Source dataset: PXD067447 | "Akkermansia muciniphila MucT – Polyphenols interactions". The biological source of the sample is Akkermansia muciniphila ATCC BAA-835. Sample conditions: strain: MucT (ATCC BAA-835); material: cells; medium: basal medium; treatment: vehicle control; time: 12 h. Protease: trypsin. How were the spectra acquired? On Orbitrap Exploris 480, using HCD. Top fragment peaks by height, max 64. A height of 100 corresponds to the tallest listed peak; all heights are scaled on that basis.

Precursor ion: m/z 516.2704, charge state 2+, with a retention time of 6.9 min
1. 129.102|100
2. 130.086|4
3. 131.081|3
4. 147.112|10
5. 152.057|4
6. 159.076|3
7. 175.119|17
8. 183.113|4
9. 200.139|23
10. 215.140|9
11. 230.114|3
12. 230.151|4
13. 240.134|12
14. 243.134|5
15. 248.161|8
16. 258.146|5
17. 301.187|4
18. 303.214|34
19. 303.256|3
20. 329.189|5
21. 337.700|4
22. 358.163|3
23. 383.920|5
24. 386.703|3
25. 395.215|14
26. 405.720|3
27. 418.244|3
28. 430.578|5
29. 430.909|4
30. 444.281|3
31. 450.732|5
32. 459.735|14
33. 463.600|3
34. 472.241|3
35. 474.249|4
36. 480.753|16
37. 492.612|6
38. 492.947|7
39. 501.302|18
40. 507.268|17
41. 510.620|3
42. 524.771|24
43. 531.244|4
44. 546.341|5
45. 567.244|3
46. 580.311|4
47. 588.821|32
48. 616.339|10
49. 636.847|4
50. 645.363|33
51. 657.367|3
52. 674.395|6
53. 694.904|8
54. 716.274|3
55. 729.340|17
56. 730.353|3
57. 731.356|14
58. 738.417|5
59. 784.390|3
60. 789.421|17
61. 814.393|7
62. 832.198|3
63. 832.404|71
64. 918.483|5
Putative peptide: AKTDDGPVTK, near certain
Chemical formula: C43H74N12O17 | Calculated mass: 1030.5295 Da | Precursor mass error: -3.1 ppm | Explained intensity: 46% | From protein: Siroheme decarboxylase (Amuc_0542, B2UP10) | Taxon: Akkermansia muciniphila
Marked peaks:
mz,ion
147.112,y1
248.161,y2
444.281,y4
501.302,y5
731.356,y7
832.404,y8
480.753,y9^2+
200.139,b2
301.187,b3
531.244,b5
784.390,b8
129.102,y1-H2O
130.086,y1-NH3
230.151,y2-H2O
814.393,y8-H2O
472.241,y9-NH3^2+
183.113,b2-NH3
507.268,p-H2O^2+